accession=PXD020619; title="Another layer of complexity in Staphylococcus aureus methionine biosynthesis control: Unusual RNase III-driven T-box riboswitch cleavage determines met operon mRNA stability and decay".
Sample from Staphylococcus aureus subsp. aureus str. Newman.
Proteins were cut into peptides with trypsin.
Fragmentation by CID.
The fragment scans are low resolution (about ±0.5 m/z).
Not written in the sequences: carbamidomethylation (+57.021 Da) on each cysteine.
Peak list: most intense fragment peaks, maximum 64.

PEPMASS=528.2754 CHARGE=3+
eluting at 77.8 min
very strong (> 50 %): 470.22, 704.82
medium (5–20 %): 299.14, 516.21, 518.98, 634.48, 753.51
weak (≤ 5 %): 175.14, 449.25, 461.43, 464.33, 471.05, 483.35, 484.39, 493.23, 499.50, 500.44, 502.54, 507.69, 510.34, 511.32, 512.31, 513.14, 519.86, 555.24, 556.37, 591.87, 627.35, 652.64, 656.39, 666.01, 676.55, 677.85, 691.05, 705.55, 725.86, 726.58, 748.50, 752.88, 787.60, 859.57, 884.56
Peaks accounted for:
mz,ion
175.14,b2+
470.22,y12+++ or y4-NH3+
591.87,y10++
634.48,y5+
704.82,y12++
Top hit: SSPEAIK(+8.01)EVFNMSK(+8.01)
How sure: 99%
Mods: a heavy SILAC label on K7 and a heavy SILAC label on K14 | Mass error: +0.0 ppm | Bond coverage: 3 of 13 | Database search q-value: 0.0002 | Protein: Conserved virulence factor B (cvfB, Q99U93) | Protein positions: 250-263 | Species: Staphylococcus aureus | Neutral mass: 1581.804 Da | Order not shown by the fragments: P3-E4, A5-V9, F10-K14